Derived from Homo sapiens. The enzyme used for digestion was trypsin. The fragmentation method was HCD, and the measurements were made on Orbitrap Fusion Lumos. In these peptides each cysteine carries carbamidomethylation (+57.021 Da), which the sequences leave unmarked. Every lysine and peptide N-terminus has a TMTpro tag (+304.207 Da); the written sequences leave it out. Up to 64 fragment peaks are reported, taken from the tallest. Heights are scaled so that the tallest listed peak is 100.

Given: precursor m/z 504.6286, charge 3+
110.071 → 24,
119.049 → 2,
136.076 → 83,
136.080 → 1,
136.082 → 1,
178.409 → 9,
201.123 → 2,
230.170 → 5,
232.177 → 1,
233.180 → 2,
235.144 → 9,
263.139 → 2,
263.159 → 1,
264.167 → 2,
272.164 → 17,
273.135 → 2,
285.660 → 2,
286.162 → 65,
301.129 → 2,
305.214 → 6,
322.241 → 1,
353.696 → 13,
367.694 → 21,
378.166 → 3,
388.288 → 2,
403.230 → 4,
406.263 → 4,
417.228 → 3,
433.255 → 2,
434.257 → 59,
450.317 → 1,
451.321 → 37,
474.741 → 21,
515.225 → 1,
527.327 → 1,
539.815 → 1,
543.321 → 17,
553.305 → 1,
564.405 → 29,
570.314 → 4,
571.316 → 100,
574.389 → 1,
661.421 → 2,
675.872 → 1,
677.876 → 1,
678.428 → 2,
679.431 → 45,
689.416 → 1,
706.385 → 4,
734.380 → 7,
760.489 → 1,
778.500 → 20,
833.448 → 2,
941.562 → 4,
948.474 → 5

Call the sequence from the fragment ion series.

Precursor m/z = 504.6286, charge = 3+, neutral mass = 1510.864 Da.

The y series is read from the C-terminus and starts from water plus a proton (19.018):
y1 451.321: +432.303 = K(+304.21)
y2 564.405: +113.084 = L/I
y3 679.431: +115.026 = D
y4 778.500: +99.069 = V
y5 941.562: +163.062 = Y
What remains between the final y ion and the whole peptide (MH+)? 570.31 = tentatively E + H, after taking off the terminal +304.21, order unknown

Here is the b series, read from the N-terminus and starting from a proton (1.007):
b1 434.257: +433.250 = E with the terminal +304.21
b2 571.316: +137.059 = H
b3 734.380: +163.064 = Y
b4 833.448: +99.068 = V
b5 948.474: +115.026 = D
From the end of the b ladder to the whole peptide (MH+, less water): 545.39 = tentatively K(+304.21) + L/I, order unknown

EHYVDLK matches; calculated mass 1510.864 Da. The mass differences alone cannot distinguish L from I.

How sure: confident, 99%
Labelled peaks: 110.071 immonium H; 136.076 immonium Y; 235.144 int YV-CO; 263.139 int YV; 273.135 int HY-CO; 286.162 b2^2+; 301.129 int HY; 305.214 tag ion; 367.694 b3^2+; 378.166 int YVD; 406.263 a1; 417.228 b4^2+; 434.257 b1; 451.321 y1; 474.741 b5^2+; 515.225 int HYVD; 539.815 y6^2+; 543.321 a2; 553.305 b2-H2O; 564.405 y2; 571.316 b2; 661.421 y3-H2O; 679.431 y3; 706.385 a3; 734.380 b3; 760.489 y4-H2O; 778.500 y4; 833.448 b4; 941.562 y5; 948.474 b5